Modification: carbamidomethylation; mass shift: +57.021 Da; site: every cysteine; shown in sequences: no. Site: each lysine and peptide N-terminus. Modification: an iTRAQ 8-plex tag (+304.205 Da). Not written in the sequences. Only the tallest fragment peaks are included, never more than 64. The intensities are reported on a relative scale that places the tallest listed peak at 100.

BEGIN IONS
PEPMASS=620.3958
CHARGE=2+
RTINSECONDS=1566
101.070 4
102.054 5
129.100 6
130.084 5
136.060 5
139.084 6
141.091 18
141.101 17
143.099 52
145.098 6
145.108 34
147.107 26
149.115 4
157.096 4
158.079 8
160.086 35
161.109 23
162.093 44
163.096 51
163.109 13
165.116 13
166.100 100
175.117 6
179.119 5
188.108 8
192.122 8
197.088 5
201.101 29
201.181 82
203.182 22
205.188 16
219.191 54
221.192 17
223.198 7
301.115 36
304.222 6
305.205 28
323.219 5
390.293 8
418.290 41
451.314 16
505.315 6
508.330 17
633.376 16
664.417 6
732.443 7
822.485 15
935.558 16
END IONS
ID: ISAGVGK
Match probability: 90%
Alternatives: -
PTMs: only the fixed ones; Formula: C41[13C]14H98N14[15N]2O15; Theoretical neutral mass: 1238.7808 Da; Precursor error: -3.0 ppm; Protein's organism: Drosophila melanogaster; Order not fixed by the main ion series: none
Annotation: b1 (418.290), cleaved tag (305.205), y2 (508.330), y1 (451.314), b4 (633.376), y6 (822.485), a1 (390.293), b5 (732.443), b2 (505.315), y4 (664.417)

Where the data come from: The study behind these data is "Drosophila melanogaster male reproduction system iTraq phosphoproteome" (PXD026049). This sample is of Drosophila melanogaster origin. The study asks how Wolbachia (wMel) infection changes the phosphoproteome of the male reproductive system of Drosophila melanogaster, in relation to spermatogenesis. Male reproductive systems from Wolbachia-infected flies and uninfected (Wolbachia-free) flies were compared in three biological replicates each using iTRAQ labelling and phosphopeptide enrichment. Conditions of this sample: material: male reproductive system (testis, accessory gland, ejaculatory duct, ejaculatory bulb); extract: TiO2 phosphopeptide enrichment; mixed conditions: Wolbachia wMel-infected and uninfected males, 3 replicates each. The protease used was trypsin. Run on Q Exactive HF, fragmented with HCD.